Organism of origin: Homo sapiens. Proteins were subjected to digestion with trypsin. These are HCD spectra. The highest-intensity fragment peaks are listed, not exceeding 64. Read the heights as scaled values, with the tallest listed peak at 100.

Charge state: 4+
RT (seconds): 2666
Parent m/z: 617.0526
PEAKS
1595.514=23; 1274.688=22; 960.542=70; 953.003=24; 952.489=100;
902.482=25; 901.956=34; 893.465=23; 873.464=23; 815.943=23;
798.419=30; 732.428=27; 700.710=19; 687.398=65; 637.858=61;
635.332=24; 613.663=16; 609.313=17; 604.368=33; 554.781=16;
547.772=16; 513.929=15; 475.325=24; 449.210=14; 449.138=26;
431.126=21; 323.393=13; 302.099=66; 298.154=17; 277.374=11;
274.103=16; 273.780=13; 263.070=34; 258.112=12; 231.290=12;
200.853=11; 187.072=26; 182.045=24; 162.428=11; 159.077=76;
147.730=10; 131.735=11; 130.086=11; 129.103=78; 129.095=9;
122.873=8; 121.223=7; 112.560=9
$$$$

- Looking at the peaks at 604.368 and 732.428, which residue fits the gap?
  The spacing comes out at 128.060. That corresponds to glutamine (Q), residue mass 128.059.

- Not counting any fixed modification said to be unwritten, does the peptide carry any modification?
  Yes, it bears oxidation on M4.

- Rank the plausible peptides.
  1) DADM[Oxidation]LTGDEQVWKEVQESLKK	0.99

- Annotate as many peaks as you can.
  y1-18 (129.103); y1-17 (130.086); a2 (159.077); b2 (187.072); internal DM[Oxidation] (263.070); a3 (274.103); b3 (302.099); b4-18 (431.126); b4 (449.138); y4 (475.325); y5 (604.368); y16(3+) (635.332); y10(2+) (637.858); y11(2+) (687.398); y6 (732.428); y13(2+) (815.943); y14(2+) (873.464); y15-17(2+) (893.465); y15(2+) (901.956); y16(2+) (952.489); y8 (960.542); y10 (1274.688)

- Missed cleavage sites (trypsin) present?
  2 missed: after K13 and K20.

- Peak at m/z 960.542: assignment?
  The signal at m/z 960.542 is annotated y8: the last 8 residues (EVQESLKK), charge 1+.

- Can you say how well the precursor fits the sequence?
  Since the calculated m/z is 617.0521, the error works out to +0.9 ppm.

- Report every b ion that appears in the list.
  b2, b3 and b4.